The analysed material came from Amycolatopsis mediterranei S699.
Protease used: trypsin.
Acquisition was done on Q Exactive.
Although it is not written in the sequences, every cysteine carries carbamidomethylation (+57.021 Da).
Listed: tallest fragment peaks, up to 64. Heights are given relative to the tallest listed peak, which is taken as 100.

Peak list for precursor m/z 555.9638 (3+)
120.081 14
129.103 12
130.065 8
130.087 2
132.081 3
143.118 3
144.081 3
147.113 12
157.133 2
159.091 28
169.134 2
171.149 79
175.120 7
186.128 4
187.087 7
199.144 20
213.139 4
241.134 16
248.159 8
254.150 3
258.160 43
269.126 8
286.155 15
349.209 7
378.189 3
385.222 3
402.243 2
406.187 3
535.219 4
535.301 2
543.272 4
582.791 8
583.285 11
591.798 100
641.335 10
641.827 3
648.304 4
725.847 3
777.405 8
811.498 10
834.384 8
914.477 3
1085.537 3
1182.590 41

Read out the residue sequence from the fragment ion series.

The precursor sits at m/z 555.9638 with charge 3+, so the neutral mass is 1664.870 Da.

y series, reading in from the C-terminus, initial value water plus a proton (19.018):
y1 147.113: +128.095 = K
y2 248.159: +101.046 = T
y3 349.209: +101.050 = T
y(n) 777.405: +428.196 = an unassigned stretch
y(n) 914.477: +137.072 = H
y(n) 1085.537: +171.060 = tentatively G + N, order unknown
y(n) 1182.590: +97.053 = P
Whole peptide (MH+) minus the last y ion: 483.29 = an unassigned stretch

Stepping through the b ions from the N-terminus, beginning from a proton (1.007):
b2 199.144: +198.137 = a mass that would fit V + V
b3 385.222: +186.078 = W

Across the two ladders, b 385.222 to the complement of y 1182.590: 99.07 = V

These steps get as far as (198.137 Da)WVP(171.060 Da)H(428.196 Da)TTK, leaving the gaps open.

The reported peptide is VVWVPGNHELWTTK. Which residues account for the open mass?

198.137 = VV (calculated 198.137)
171.060 = GN (calculated 171.064)
428.196 = ELW (calculated 428.206)
The whole peptide comes to 1664.867 Da, against 1664.870 measured.

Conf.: 99%
Peak identities:
m/z 147.113: y1
m/z 248.159: y2
m/z 349.209: y3
m/z 777.405: y6
m/z 914.477: y7
m/z 1085.537: y9
m/z 543.272: y9^2
m/z 1182.590: y10
m/z 591.798: y10^2
m/z 641.335: y11^2
m/z 199.144: b2
m/z 385.222: b3
m/z 129.103: y1-18
m/z 130.087: y1-17
m/z 582.791: y10-18^2
m/z 583.285: y10-17^2
m/z 725.847: y12-17^2
m/z 171.149: a2
m/z 254.150: internal VPG
m/z 258.160: internal VW-28
m/z 269.126: internal PGN
m/z 286.155: internal VW
m/z 159.091: W immonium